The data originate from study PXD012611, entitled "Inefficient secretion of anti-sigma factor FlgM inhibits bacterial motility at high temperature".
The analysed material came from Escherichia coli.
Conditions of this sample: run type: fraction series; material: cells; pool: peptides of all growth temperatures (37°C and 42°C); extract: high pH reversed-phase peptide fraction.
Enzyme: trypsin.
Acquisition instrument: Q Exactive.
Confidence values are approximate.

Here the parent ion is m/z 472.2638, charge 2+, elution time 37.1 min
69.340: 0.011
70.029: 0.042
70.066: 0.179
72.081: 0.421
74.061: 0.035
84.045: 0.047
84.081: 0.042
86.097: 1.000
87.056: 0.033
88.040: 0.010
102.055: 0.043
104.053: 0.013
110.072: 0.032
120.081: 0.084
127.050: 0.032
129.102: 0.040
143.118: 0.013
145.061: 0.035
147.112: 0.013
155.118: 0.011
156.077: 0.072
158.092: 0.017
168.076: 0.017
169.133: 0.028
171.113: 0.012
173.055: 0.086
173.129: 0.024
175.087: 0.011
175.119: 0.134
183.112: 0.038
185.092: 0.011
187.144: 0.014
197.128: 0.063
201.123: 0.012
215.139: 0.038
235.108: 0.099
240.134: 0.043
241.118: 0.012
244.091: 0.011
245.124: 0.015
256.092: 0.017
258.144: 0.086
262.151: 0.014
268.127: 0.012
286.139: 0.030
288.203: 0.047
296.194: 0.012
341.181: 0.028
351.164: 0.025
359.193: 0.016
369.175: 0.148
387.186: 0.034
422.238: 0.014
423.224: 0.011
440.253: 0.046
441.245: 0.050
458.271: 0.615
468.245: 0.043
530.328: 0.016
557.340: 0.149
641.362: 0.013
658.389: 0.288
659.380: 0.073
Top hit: N(deam)GLTVPVSR
ID confidence: 99%
Modifications: deamidation on N1; Monoisotopic mass: 942.5134 Da; Precursor mass error: -0.4 ppm; Explained intensity: 79%; Backbone bonds with an ion: 6 of 8; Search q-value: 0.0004; Protein match: Transcriptional regulatory protein BtsR (btsR, P0DUE6); Organism: Escherichia coli
Assignments:
69.340: 0.011 <unassigned>
70.029: 0.042 <unassigned>
70.066: 0.179 <immonium P>
72.081: 0.421 <immonium V>
74.061: 0.035 <immonium T>
84.045: 0.047 <unassigned>
84.081: 0.042 <unassigned>
86.097: 1.000 <immonium L/I>
87.056: 0.033 <unassigned>
88.040: 0.010 <a1>
102.055: 0.043 <unassigned>
104.053: 0.013 <unassigned>
110.072: 0.032 <unassigned>
120.081: 0.084 <unassigned>
127.050: 0.032 <unassigned>
129.102: 0.040 <unassigned>
143.118: 0.013 <int(GL-CO)>
145.061: 0.035 <a2>
147.112: 0.013 <unassigned>
155.118: 0.011 <unassigned>
156.077: 0.072 <unassigned>
158.092: 0.017 <y1-NH3>
168.076: 0.017 <unassigned>
169.133: 0.028 <int(VP-CO)>
171.113: 0.012 <int(GL)>
173.055: 0.086 <b2>
173.129: 0.024 <int(TV-CO)>
175.087: 0.011 <unassigned>
175.119: 0.134 <y1>
183.112: 0.038 <int(TV-H2O)>
185.092: 0.011 <unassigned>
187.144: 0.014 <int(LT-CO)>
197.128: 0.063 <int(VP)>
201.123: 0.012 <int(TV)>
215.139: 0.038 <int(LT)>
235.108: 0.099 <unassigned>
240.134: 0.043 <unassigned>
241.118: 0.012 <unassigned>
244.091: 0.011 <unassigned>
245.124: 0.015 <y2-NH3>
256.092: 0.017 <unassigned>
258.144: 0.086 <a3>
262.151: 0.014 <y2>
268.127: 0.012 <b3-H2O>
286.139: 0.030 <b3>
288.203: 0.047 <unassigned>
296.194: 0.012 <int(VPV)>
341.181: 0.028 <unassigned>
351.164: 0.025 <unassigned>
359.193: 0.016 <a4>
369.175: 0.148 <b4-H2O>
387.186: 0.034 <b4>
422.238: 0.014 <unassigned>
423.224: 0.011 <unassigned>
440.253: 0.046 <unassigned>
441.245: 0.050 <y4-NH3>
458.271: 0.615 <y4>
468.245: 0.043 <b5-H2O>
530.328: 0.016 <unassigned>
557.340: 0.149 <y5>
641.362: 0.013 <y6-NH3>
658.389: 0.288 <y6>
659.380: 0.073 <unassigned>